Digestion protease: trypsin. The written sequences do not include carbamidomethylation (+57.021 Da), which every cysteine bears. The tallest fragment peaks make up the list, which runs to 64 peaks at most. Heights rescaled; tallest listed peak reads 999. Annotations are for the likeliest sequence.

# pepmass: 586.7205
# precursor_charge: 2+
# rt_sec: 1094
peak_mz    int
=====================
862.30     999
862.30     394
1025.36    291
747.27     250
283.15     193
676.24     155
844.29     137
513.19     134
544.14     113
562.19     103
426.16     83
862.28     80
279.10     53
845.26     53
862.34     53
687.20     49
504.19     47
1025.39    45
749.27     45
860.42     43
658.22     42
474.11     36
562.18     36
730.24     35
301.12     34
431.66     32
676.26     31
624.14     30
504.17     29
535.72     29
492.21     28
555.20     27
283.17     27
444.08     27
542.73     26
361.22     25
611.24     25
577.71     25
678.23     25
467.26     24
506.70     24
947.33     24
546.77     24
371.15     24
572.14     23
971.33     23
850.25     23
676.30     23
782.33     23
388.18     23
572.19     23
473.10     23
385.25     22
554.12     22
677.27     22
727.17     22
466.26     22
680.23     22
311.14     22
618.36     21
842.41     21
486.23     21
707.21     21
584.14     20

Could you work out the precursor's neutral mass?
The calculation (m/z − 1.00728) × 2 returns 1171.426 Da.

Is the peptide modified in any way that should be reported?
Yes. Mods: phosphorylation on Y6.

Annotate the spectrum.
562.19: y4
676.24: y5 +N
747.27: y6 +A
862.30: y7 +D
431.66: y7++
1025.36: y8 +Y
513.19: y8++
311.14: b2 +FY
426.16: b3 +D
611.24: b5 +AN
658.22: y5-H2O
730.24: y6-NH3
844.29: y7-H2O
845.26: y7-NH3
504.17: y8-H2O++
283.15: a2
577.71: parent-H2O++
279.10: YD internal
473.10: NY(ph)D internal
544.14: DANY(ph) internal

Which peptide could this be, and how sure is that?
  FYDANY(ph)DGK (99%)

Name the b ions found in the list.
b2, b3 and b5.

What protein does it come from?
Microtubule-associated protein RP/EB family member 2 (MAPRE2, Q15555), residues 157 to 165.

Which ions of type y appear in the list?
y4, y5, y6, y7 and y8.